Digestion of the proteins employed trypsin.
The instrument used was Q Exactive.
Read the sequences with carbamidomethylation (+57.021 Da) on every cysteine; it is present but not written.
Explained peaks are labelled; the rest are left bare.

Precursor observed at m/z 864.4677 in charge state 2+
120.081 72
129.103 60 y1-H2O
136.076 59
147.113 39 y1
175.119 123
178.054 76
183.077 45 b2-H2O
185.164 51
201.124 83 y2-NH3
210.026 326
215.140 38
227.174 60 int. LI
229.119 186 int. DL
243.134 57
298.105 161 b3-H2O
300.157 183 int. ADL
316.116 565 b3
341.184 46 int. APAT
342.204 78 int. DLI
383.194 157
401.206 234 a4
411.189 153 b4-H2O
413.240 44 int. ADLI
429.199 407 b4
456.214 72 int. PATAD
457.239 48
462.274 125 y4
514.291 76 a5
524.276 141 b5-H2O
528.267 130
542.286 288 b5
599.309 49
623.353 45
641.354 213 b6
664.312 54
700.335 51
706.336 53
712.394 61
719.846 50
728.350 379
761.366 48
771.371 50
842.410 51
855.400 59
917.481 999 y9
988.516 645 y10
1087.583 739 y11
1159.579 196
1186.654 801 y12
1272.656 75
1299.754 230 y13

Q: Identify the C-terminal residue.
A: Lysine (K).

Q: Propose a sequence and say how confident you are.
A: EADLIVVAPATADLMAK
Estimated probability: 98%
Close rivals: none found